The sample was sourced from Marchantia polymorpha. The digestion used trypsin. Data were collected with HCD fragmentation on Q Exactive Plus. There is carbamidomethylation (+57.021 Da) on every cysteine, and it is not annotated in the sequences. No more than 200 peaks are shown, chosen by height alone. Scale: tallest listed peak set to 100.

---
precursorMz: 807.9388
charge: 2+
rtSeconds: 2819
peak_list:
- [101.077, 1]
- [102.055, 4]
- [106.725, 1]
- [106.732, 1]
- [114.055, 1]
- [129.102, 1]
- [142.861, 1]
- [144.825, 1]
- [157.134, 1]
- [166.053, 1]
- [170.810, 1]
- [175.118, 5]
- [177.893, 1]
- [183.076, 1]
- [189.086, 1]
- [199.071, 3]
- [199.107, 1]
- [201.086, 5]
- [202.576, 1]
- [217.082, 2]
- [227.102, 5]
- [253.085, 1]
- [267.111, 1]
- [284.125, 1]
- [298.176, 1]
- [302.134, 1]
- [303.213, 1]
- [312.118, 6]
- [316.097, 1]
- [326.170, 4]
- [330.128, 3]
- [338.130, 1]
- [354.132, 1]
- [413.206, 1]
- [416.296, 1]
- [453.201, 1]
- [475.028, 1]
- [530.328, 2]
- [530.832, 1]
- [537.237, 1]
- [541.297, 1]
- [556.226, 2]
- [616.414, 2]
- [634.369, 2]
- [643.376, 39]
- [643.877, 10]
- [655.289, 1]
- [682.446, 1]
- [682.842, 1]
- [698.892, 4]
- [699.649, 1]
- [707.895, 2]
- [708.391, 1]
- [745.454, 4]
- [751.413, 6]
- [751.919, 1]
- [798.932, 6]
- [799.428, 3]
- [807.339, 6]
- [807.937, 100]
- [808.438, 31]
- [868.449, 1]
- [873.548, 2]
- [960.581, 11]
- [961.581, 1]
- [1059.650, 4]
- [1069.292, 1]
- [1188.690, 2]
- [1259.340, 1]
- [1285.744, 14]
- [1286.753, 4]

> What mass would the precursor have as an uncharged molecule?
Neutral mass: 1613.863 Da; formula: (m/z − 1.00728) × 2.

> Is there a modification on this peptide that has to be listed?
Yes, the peptide has acetylation on the N-terminus.

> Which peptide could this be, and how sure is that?
(+42.01)-ASEPEVSKETVLKR
Match confidence: confident

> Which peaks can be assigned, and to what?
{"175.12": "y1", "303.21": "y2", "416.30": "y3", "616.41": "y5", "745.45": "y6", "873.55": "y7", "960.58": "y8", "1059.65": "y9", "530.33": "y9(2+)", "1188.69": "y10", "1285.74": "y11", "643.38": "y11(2+)", "707.90": "y12(2+)", "751.41": "y13(2+)", "114.06": "b1", "201.09": "b2", "330.13": "b3", "556.23": "b5", "655.29": "b6", "634.37": "y11-H2O(2+)", "698.89": "y12-H2O(2+)", "183.08": "b2-H2O", "312.12": "b3-H2O", "302.13": "a3", "798.93": "precursor-H2O(2+)", "807.94": "precursor(2+)", "189.09": "int SE-CO", "199.07": "int SE-H2O", "199.11": "int EP-CO", "217.08": "int SE", "227.10": "int EP", "326.17": "int PEV", "541.30": "int PEVSK", "102.06": "Imm-E", "530.83": "y9(2+) 13C", "643.88": "y11(2+) 13C", "708.39": "y12(2+) 13C", "751.92": "y13(2+) 13C", "799.43": "precursor-H2O(2+) 13C", "808.44": "precursor(2+) 13C", "961.58": "y8 13C", "1286.75": "y11 13C"}

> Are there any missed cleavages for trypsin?
It contains 2, located after K8 and K13.

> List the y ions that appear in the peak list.
y1, y2, y3, y5, y6, y7, y8, y9, y10, y11, y12 and y13.